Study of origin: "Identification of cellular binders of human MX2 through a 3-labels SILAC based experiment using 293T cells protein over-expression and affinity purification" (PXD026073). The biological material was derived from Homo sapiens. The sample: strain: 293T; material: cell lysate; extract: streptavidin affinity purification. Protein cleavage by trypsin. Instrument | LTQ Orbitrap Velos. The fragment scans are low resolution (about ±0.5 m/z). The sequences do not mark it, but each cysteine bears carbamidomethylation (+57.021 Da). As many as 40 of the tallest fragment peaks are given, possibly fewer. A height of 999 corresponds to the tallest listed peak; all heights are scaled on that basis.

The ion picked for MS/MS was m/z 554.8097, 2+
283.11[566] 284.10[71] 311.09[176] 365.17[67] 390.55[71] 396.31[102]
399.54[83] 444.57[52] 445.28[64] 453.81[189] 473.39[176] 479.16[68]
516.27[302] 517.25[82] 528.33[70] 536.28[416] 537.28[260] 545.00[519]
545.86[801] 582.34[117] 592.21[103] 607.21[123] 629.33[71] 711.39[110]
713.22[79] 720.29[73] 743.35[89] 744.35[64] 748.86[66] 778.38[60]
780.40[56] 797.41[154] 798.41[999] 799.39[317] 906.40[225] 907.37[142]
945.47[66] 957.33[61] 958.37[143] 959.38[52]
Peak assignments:
396.31 y3
582.34 y5
711.39 y6
798.41 y7
945.47 y8
473.39 y8^2+
311.09 b2
713.22 b6
958.37 b8
780.40 y7-H2O
283.11 a2
545.86 prec-H2O^2+
799.39 y7 M+1
959.38 b8 M+1
Best hit: YFSEADK[+4.0251]IK[+4.0251]
Reliability: almost certain
Other contenders: none in contention
Modified residues: a SILAC label on K7 and a SILAC label on K9
Elemental formula: C51H69[2H]8N11O16
Precursor mass error: -0.3 ppm
Intensity explained: 51%
Backbone bonds with an ion: 6 of 8
From protein: Inosine-5'-monophosphate dehydrogenase 2 (IMPDH2, P12268)
Protein positions: 430-438
Organism: Homo sapiens
Neutral mass: 1107.605 Da